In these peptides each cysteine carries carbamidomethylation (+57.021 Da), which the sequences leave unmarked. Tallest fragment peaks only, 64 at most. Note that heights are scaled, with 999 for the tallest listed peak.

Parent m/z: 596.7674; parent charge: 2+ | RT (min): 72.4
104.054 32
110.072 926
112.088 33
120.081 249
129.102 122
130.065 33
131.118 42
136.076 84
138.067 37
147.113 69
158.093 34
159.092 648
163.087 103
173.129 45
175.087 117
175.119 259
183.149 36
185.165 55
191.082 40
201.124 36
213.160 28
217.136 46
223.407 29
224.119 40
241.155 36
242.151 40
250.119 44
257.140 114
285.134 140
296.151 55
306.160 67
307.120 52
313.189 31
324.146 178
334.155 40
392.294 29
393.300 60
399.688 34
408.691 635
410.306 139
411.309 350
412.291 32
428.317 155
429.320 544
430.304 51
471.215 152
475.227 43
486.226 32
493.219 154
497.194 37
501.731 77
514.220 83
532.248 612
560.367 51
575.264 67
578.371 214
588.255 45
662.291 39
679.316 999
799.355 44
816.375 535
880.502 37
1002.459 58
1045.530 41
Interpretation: (carb)-FWHFGGNER, very strong, 99%
Chemical formula: C55H69N17O14 | Monoisotopic mass: 1191.5210 Da | Explained intensity: 68% | Backbone bonds with an ion: 6 of 8 | Protein match: Glycine N-acyltransferase (GLYAT, Q6IB77) | Observed mass: 1191.520 Da
Fragment assignments:
m/z 110.07: immonium H
m/z 112.09: immonium R-NH3
m/z 120.08: immonium F
m/z 158.09: y1-NH3
m/z 159.09: immonium W
m/z 163.09: a1
m/z 175.12: y1
m/z 191.08: b1
m/z 257.14: internal HF-CO
m/z 285.13: internal HF
m/z 296.15: internal WH-CO
m/z 324.15: internal WH
m/z 399.69: y7-H2O 2+
m/z 408.69: y7 2+
m/z 471.22: internal WHF
m/z 475.23: y4
m/z 486.23: a3
m/z 493.22: y8-NH3 2+
m/z 501.73: y8 2+
m/z 514.22: b3
m/z 532.25: y5
m/z 588.26: parent-NH3 2+
m/z 662.29: y6-NH3
m/z 679.32: y6
m/z 799.36: y7-NH3
m/z 816.38: y7
m/z 1002.46: y8

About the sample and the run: Organism(s): Homo sapiens. Cleaved with trypsin. Fragmentation type: HCD.